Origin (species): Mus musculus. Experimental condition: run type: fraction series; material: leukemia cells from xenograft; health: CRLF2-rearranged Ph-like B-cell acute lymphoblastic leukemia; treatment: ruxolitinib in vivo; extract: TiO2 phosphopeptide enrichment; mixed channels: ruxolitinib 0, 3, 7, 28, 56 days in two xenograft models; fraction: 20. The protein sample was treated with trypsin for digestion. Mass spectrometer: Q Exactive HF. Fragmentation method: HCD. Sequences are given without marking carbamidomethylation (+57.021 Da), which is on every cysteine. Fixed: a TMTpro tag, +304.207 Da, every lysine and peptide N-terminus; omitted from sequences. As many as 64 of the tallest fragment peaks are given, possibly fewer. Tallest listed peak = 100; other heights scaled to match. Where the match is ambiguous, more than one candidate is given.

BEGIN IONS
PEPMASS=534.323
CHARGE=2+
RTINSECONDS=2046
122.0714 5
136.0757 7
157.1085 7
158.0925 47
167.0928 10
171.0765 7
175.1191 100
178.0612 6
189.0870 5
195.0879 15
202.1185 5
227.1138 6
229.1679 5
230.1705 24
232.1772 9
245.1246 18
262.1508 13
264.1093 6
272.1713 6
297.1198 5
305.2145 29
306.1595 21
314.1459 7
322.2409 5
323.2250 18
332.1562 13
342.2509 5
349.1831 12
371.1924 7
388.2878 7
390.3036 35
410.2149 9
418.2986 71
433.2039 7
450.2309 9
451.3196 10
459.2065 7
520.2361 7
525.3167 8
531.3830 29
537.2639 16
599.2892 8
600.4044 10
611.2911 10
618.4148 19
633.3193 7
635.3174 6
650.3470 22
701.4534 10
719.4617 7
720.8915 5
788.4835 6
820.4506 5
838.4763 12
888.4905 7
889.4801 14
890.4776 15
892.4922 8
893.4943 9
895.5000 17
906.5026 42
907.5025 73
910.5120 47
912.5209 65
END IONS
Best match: IISTSSR (confidence 0.35) / LLSTSSR (confidence 0.30) / LISTSSR (confidence 0.30)
The I/L forms fit the peaks equally well.
Neutral mass: 1066.631 Da
Fragment ions, taking the likeliest candidate: 157.1085 (y1-H2O), 158.0925 (y1-NH3), 171.0765 (ST-H2O internal), 175.1191 (y1), 189.0870 (ST internal), 245.1246 (y2-NH3), 262.1508 (y2), 305.2145 (cleaved tag), 332.1562 (y3-NH3), 349.1831 (y3), 390.3036 (a1), 418.2986 (b1), 433.2039 (y4-NH3), 450.2309 (y4), 520.2361 (y5-NH3), 525.3167 (prec-H2O^2+), 531.3830 (b2), 537.2639 (y5), 600.4044 (b3-H2O), 618.4148 (b3), 633.3193 (y6-NH3), 650.3470 (y6), 701.4534 (b4-H2O), 719.4617 (b4), 788.4835 (b5-H2O)